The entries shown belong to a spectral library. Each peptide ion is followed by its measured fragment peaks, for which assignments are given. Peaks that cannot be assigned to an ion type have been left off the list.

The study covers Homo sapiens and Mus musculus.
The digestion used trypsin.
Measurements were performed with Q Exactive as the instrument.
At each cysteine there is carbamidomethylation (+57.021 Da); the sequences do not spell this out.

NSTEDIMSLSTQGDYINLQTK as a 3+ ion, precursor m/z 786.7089
1051.543 | 1.000 = y(9);
603.346 | 0.515 = y(5);
716.429 | 0.314 = y(6);
879.492 | 0.265 = y(7);
136.076 | 0.194 = imm Y;
202.082 | 0.192 = b(2);
248.160 | 0.179 = y(2);
1162.573 | 0.173 = y(10)-NH3;
376.219 | 0.173 = y(3);
994.518 | 0.155 = y(8);
459.210 | 0.146 = internal-TEDI;
489.303 | 0.142 = y(4);
359.191 | 0.134 = y(3)-NH3;
660.285 | 0.126 = b(6);
174.087 | 0.116 = a(2);
860.350 | 0.103 = b(8)-H2O;
547.204 | 0.101 = b(5);
358.208 | 0.100 = y(3)-H2O;
1280.654 | 0.092 = y(11);
642.269 | 0.081 = b(6)-H2O;
346.125 | 0.077 = internal-TED;
791.325 | 0.073 = b(7);
229.119 | 0.069 = internal-DI;
1179.594 | 0.065 = y(10);
173.129 | 0.065 = internal-SL-CO;
201.124 | 0.065 = internal-SL;
285.119 | 0.063 = b(3)-H2O;
1368.673 | 0.055 = y(12) M+1;
189.087 | 0.054 = internal-ST;
171.076 | 0.054 = internal-ST-H2O;
643.253 | 0.053 = b(6)-NH3;
228.134 | 0.050 = internal-IN;
861.338 | 0.044 = b(8)-NH3;
1033.527 | 0.043 = y(9)-H2O;
581.304 | 0.043 = y(10)-H2O^2+;
301.114 | 0.037 = internal-QGD;
183.113 | 0.037 = internal-SL-H2O;
1367.680 | 0.035 = y(12);
878.354 | 0.034 = b(8);
774.303 | 0.034 = b(7)-NH3;
433.156 | 0.030 = internal-STED;
328.114 | 0.030 = internal-TED-H2O;
129.102 | 0.029 = y(1)-H2O
Confidence in the match: 0.99

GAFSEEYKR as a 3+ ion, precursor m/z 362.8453
811.393 | 1.000 = y(6);
724.362 | 0.378 = y(5);
595.319 | 0.372 = y(4);
466.277 | 0.263 = y(3);
706.352 | 0.255 = y(5)-H2O;
958.460 | 0.249 = y(7);
175.119 | 0.195 = y(1);
207.113 | 0.148 = internal-FS-CO;
577.308 | 0.137 = y(4)-H2O;
189.087 | 0.104 = internal-SE-CO;
793.378 | 0.096 = y(6)-H2O;
129.066 | 0.089 = b(2);
217.080 | 0.085 = internal-SE;
235.108 | 0.059 = internal-FS;
940.456 | 0.050 = y(7)-H2O;
303.214 | 0.049 = y(2);
707.341 | 0.032 = y(5)-NH3;
136.076 | 0.030 = imm Y;
217.098 | 0.026 = internal-FS-H2O;
298.165 | 0.020 = y(4)^2+;
449.251 | 0.018 = y(3)-NH3;
199.071 | 0.017 = internal-SE-H2O;
292.166 | 0.016 = internal-YK;
286.186 | 0.014 = y(2)-NH3
Confidence in the match: 0.99

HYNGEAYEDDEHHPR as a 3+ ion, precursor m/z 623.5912
1868.759 | 1.000 = parent;
272.172 | 0.703 = y(2);
409.231 | 0.405 = y(3);
301.130 | 0.319 = b(2);
273.135 | 0.287 = a(2);
905.385 | 0.271 = y(7);
672.274 | 0.263 = b(6);
136.076 | 0.258 = imm Y;
1731.701 | 0.238 = y(14);
1034.431 | 0.199 = y(8);
1568.630 | 0.187 = y(13);
790.361 | 0.182 = y(6);
675.331 | 0.175 = y(5);
546.291 | 0.171 = y(4);
1460.523 | 0.143 = b(12);
601.237 | 0.123 = b(5);
175.119 | 0.121 = y(1);
273.649 | 0.111 = y(4)^2+;
1197.487 | 0.108 = y(9);
397.161 | 0.095 = b(3)-H2O;
1454.589 | 0.087 = y(12);
835.342 | 0.086 = b(7);
657.323 | 0.078 = y(5)-H2O;
1323.476 | 0.071 = b(11);
1194.423 | 0.069 = b(10);
1551.598 | 0.063 = y(13)-NH3;
634.770 | 0.056 = y(10)^2+;
1016.419 | 0.045 = y(8)-H2O;
472.193 | 0.043 = b(4);
1268.526 | 0.041 = y(10);
172.072 | 0.034 = internal-NG;
255.146 | 0.033 = y(2)-NH3;
372.154 | 0.031 = internal-NGEA;
205.119 | 0.029 = y(3)^2+;
293.113 | 0.029 = internal-YE;
415.173 | 0.028 = b(3);
275.125 | 0.025 = internal-HH;
278.115 | 0.024 = internal-YN;
258.107 | 0.024 = internal-GEA;
807.345 | 0.022 = a(7);
267.109 | 0.022 = internal-EH;
644.279 | 0.022 = a(6);
655.251 | 0.018 = b(6)-NH3;
599.247 | 0.018 = y(9)^2+;
517.718 | 0.017 = y(8)^2+;
799.306 | 0.017 = b(13)^2+;
1017.408 | 0.017 = y(8)-NH3;
249.098 | 0.014 = internal-EH-H2O;
254.161 | 0.014 = y(2)-H2O
Confidence in the match: 0.99

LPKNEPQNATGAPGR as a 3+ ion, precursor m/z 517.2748
558.301 | 1.000 = y(6);
457.253 | 0.763 = y(5);
743.381 | 0.286 = y(8);
329.194 | 0.279 = y(3);
1436.721 | 0.188 = y(14);
312.166 | 0.173 = y(3)-NH3;
629.341 | 0.168 = y(7);
400.229 | 0.156 = y(4);
175.119 | 0.124 = y(1);
226.119 | 0.107 = internal-PQ;
710.358 | 0.079 = y(14)-NH3^2+;
582.328 | 0.054 = b(5);
469.241 | 0.051 = internal-PKNE;
226.156 | 0.044 = internal-PK;
726.359 | 0.042 = y(8)-NH3;
968.498 | 0.040 = y(10);
183.149 | 0.035 = a(2);
484.750 | 0.033 = y(10)^2+;
452.731 | 0.032 = b(8)-NH3^2+;
158.093 | 0.030 = y(1)-NH3;
159.077 | 0.030 = internal-TG;
611.322 | 0.028 = b(12)^2+;
211.146 | 0.026 = b(2);
279.654 | 0.025 = y(6)^2+;
340.200 | 0.023 = internal-PKN;
340.161 | 0.022 = internal-PQN;
165.101 | 0.022 = y(3)^2+;
383.205 | 0.022 = y(4)-NH3
Confidence in the match: 0.99

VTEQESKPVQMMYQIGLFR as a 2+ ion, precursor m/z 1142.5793
1482.761 | 1.000 = y(12);
2284.143 | 0.830 = parent;
492.291 | 0.077 = y(4);
1697.870 | 0.072 = y(14);
587.270 | 0.066 = b(5);
1286.632 | 0.054 = y(10);
258.109 | 0.051 = internal-EQ;
1158.580 | 0.049 = y(9);
312.156 | 0.043 = b(3)-H2O;
896.498 | 0.041 = y(7);
1027.537 | 0.040 = y(8);
1610.833 | 0.039 = y(13);
458.226 | 0.038 = b(4);
240.097 | 0.033 = internal-EQ-H2O;
656.290 | 0.025 = b(6)-H2O;
805.922 | 0.019 = y(13)^2+;
913.980 | 0.019 = y(15)^2+;
488.202 | 0.019 = internal-TEQE;
802.397 | 0.019 = b(7);
674.301 | 0.019 = b(6);
201.124 | 0.018 = b(2);
175.119 | 0.013 = y(1);
733.426 | 0.012 = y(6);
359.159 | 0.012 = internal-TEQ;
322.186 | 0.012 = y(2);
325.184 | 0.011 = internal-PVQ;
183.112 | 0.010 = b(2)-H2O;
345.180 | 0.010 = internal-ESK
Confidence in the match: 0.99